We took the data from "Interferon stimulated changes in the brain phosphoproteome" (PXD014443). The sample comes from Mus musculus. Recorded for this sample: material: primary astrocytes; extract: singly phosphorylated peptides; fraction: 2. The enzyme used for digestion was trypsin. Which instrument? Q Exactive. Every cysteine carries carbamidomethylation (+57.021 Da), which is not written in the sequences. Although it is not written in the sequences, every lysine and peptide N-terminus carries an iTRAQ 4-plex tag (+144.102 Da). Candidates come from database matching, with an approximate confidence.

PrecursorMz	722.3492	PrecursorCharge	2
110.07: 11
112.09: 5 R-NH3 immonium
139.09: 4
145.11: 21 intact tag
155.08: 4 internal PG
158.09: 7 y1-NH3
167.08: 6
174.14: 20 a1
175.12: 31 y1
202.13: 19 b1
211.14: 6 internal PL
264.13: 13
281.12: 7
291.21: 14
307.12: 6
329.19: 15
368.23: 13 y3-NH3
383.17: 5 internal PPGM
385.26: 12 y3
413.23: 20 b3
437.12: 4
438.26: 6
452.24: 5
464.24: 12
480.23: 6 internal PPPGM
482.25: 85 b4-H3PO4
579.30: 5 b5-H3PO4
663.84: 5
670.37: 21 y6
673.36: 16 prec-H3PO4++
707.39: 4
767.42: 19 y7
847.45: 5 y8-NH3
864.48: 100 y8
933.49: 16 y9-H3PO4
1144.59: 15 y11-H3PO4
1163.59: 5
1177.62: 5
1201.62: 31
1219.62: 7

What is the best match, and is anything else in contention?
- GPNS[Phospho]PPPGMPLR (confidence 0.99)

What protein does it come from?
ATPase PAAT (Paat, Q9D2Q3), residues 420 to 431.

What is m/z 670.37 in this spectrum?
Ion y6 is the peak at m/z 670.37: the last 6 residues (PGMPLR), charge 1+.

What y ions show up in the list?
y1, y3, y6, y7 and y8.